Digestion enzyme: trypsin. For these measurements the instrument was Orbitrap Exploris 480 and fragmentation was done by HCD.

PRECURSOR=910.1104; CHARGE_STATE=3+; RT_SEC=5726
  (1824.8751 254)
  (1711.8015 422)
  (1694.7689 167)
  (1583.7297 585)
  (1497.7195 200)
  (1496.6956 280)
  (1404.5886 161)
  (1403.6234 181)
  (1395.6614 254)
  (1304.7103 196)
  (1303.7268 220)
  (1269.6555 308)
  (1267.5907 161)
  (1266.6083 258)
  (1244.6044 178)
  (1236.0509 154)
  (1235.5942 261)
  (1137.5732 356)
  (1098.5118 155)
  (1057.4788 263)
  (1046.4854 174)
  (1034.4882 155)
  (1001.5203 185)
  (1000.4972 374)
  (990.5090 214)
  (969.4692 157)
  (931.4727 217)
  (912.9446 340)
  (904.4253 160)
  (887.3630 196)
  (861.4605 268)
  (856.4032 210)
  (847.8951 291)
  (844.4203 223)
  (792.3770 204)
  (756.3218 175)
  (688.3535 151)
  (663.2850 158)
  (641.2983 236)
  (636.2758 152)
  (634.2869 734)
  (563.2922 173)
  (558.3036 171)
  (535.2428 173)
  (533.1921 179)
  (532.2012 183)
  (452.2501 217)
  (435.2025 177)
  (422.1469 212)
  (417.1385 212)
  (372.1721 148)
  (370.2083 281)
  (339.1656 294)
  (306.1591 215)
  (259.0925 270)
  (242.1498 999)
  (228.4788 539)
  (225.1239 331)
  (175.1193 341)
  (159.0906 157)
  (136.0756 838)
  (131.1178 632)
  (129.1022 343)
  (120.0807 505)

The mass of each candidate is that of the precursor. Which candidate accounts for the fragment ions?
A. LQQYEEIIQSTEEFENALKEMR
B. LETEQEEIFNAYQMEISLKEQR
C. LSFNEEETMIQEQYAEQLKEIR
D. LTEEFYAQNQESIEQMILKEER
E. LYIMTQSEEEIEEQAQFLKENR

Option A.

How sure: 99%
Fragment annotation: 120.0807 is imm. F | 136.0756 is imm. Y | 175.1193 is y1 | 225.1239 is b2-NH3 | 242.1498 is b2 | 259.0925 is int EE | 306.1591 is y2 | 370.2083 is b3 | 435.2025 is y3 | 535.2428 is int YEEI | 563.2922 is y4 | 792.3770 is y13²⁺ | 844.4203 is y7-NH3 | 847.8951 is y14-NH3²⁺ | 856.4032 is y14²⁺ | 861.4605 is y7 | 904.4253 is b7 | 912.9446 is y15²⁺ | 969.4692 is y16²⁺ | 990.5090 is y8 | 1000.4972 is b8-NH3 | 1098.5118 is y18²⁺ | 1137.5732 is y9 | 1235.5942 is y20-NH3²⁺ | 1266.6083 is y10 | 1395.6614 is y11 | 1496.6956 is y12 | 1583.7297 is y13 | 1694.7689 is y14-NH3 | 1711.8015 is y14 | 1824.8751 is y15